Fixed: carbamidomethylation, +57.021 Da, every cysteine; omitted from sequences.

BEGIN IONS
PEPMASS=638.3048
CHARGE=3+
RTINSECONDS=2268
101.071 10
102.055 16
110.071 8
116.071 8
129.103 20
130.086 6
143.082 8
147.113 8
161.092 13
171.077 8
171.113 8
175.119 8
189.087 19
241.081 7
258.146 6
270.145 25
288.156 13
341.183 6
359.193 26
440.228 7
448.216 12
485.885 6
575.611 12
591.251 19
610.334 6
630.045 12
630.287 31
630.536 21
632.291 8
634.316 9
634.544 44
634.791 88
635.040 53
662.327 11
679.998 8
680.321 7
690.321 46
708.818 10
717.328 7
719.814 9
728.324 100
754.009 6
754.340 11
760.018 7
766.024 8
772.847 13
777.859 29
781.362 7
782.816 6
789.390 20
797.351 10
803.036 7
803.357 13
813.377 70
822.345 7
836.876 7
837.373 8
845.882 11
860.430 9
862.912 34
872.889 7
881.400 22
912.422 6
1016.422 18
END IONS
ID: STVAVPARN(+0.98)GHMQDGSER
Confidence: highly likely, 85%
PTMs: deamidation on N9; Elemental formula: C76H125N27O29S; Theoretical neutral mass: 1911.8857 Da; Precursor error: +3.6 ppm; Bond coverage: 8 of 17; Stretches of unproven order: S1-T2, P6-N9, G10-H11, M12-D14, G15-E17
Explained peaks: immonium Q at 101.071, immonium E at 102.055, immonium H at 110.071, a(2) at 161.092, b(2)-H2O at 171.077, y(1) at 175.119, b(2) at 189.087, b(3)-H2O at 270.145, b(3) at 288.156, b(4)-H2O at 341.183, b(4) at 359.193, int(PARN(+0.98)) at 440.228, y(4) at 448.216, y(16)³⁺ at 575.611, y(13)-NH3²⁺ at 719.814, y(13)²⁺ at 728.324, y(14)²⁺ at 777.859, y(15)²⁺ at 813.377, y(7) at 822.345, y(16)²⁺ at 862.912, y(9) at 1016.422

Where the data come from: Recorded for this sample: material: tempeh; extract: SDS lysate, S-Trap tryptic peptides. The digestion used trypsin. Spectra were acquired by HCD fragmentation; the instrument was Orbitrap Exploris 480.